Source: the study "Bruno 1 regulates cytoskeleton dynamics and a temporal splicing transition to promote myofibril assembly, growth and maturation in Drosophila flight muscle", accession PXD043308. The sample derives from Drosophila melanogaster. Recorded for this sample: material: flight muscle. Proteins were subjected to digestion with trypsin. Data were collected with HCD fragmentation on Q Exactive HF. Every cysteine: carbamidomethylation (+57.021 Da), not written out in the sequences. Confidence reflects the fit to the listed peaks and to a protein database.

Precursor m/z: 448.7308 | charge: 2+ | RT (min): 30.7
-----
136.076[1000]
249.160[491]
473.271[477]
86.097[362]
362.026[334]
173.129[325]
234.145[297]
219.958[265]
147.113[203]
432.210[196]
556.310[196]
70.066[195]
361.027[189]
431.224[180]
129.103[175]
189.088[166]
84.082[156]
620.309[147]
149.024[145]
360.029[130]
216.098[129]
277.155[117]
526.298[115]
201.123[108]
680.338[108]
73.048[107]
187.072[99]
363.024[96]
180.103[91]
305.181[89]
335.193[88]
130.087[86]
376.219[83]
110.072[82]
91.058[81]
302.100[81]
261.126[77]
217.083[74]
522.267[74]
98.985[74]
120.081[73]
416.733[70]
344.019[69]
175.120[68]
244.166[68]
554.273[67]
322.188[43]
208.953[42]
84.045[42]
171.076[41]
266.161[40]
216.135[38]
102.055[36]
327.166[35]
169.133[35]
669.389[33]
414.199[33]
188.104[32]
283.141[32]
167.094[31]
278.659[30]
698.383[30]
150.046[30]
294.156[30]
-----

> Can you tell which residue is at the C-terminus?
The residue is lysine (K).

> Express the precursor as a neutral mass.
With 1.00728 as the proton mass, (m/z − 1.00728) × 2 = 895.447 Da.

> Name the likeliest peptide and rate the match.
YLM(+15.99)PAGTK
Match confidence: 0.99

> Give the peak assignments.
70.066  immonium P
84.082  immonium K-NH3
86.097  immonium L/I
129.103  y(1)-H2O
130.087  y(1)-NH3
136.076  immonium Y
147.113  y(1)
180.103  y(4)-NH3++
249.160  a(2)
277.155  b(2)
305.181  y(3)
327.166  internal-PAGT
376.219  y(4)
416.733  precursor-CH4SO++
473.271  y(5)
556.310  y(6)-CH4SO
620.309  y(6)
669.389  y(7)-CH4SO

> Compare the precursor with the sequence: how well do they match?
Calc. m/z 448.7309, error -0.3 ppm.

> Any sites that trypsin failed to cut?
No missed cleavages.